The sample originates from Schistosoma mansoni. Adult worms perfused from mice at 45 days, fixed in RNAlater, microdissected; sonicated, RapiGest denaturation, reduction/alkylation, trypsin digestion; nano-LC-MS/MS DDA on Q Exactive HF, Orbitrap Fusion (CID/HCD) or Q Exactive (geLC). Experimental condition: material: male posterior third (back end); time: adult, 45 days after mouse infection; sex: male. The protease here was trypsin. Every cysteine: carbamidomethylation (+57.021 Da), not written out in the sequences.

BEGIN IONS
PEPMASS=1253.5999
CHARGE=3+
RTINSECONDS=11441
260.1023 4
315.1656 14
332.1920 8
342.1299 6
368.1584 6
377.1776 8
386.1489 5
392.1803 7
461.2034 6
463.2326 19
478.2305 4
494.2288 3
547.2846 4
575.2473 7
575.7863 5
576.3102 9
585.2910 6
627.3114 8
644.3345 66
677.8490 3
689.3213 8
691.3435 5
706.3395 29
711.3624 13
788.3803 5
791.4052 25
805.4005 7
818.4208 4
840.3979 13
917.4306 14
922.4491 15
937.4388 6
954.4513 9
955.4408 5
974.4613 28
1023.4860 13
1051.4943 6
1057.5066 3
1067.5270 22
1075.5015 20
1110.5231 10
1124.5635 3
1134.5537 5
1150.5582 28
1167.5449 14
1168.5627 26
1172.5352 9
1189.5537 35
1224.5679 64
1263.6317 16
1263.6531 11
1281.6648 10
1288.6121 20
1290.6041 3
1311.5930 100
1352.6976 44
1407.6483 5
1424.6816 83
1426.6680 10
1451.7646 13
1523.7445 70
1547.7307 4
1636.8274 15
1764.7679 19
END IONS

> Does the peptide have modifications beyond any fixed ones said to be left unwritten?
None to report.

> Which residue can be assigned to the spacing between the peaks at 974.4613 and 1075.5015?
The residue mass of threonine (T) is 101.0477, which matches the gap of 101.0402.

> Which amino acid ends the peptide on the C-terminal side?
K, that is, lysine.

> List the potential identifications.
NVFNVHENLTLAVNSAASIGCCVVNTGPEDIMQGK 0.99

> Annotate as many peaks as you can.
315.1656  y3-NH3
332.1920  y3
342.1299  internal PED
463.2326  y4
575.7863  b10-H2O^2+
576.3102  y5
691.3435  y6
711.3624  b6
818.4208  b15-NH3^2+
840.3979  b7
917.4306  y8
954.4513  b8
974.4613  y9
1057.5066  y10-H2O
1067.5270  b9
1075.5015  y10
1150.5582  b10-H2O
1168.5627  b10
1172.5352  y11-NH3
1189.5537  y11
1263.6531  b11-H2O
1281.6648  b11
1288.6121  y12
1352.6976  b12
1451.7646  b13
1547.7307  y14
1764.7679  y16

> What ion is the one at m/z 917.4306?
The annotation at m/z 917.4306 is y8, which stands for the last 8 residues (PEDIMQGK), charge 1+.